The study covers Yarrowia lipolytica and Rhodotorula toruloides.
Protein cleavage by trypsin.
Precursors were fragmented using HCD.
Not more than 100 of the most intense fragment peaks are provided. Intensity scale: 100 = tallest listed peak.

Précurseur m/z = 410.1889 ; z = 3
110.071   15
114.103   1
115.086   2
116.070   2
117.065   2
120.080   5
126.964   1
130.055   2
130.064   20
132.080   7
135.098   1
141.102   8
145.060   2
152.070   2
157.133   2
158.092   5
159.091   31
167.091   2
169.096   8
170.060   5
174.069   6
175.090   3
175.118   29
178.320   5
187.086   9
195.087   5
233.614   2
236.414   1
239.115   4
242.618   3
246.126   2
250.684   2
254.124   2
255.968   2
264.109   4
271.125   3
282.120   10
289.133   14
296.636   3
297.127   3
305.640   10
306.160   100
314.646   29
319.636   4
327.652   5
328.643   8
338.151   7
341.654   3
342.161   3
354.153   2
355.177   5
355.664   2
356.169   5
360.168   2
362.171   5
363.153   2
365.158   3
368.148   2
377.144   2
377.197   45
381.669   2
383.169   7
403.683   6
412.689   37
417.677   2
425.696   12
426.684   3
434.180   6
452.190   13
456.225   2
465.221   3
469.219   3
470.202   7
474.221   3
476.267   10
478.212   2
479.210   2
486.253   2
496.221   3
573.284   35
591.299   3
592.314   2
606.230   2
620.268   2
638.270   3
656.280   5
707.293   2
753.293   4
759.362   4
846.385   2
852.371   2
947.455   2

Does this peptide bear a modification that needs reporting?
Reportable modification: yes; ammonia loss on N7.

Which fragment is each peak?
110.071: immonium H | 117.065: a2+ | 145.060: b2+ | 158.092: y1-NH3+ | 159.091: immonium W | 167.091: internal-GH-CO | 175.118: y1+ | 195.087: internal-GH | 239.115: internal-HT | 254.124: a3+ | 264.109: b3-H2O+ | 282.120: b3+ | 289.133: y2-NH3+ | 306.160: y2+ | 319.636: b6-H2O++ | 328.643: b6++ | 360.168: y3-NH3+ | 362.171: y9+++ | 365.158: b4-H2O+ | 368.148: b7-H2O++ | 377.144: b7++ | 377.197: y3+ | 383.169: b4+ | 417.677: b8-H2O++ | 426.684: b8++ | 452.190: b5-H2O+ | 465.221: y8-H2O++ | 470.202: b5+ | 474.221: y8++ | 476.267: y4+ | 573.284: y5+ | 638.270: b6-H2O+ | 656.280: b6+ | 753.293: b7+ | 759.362: y6+ | 846.385: y7+ | 852.371: b8+ | 947.455: y8+

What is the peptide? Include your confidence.
SGHTSWN[Ammonia-loss]VAMR
P(correct): 0.90
Other possibilities: none found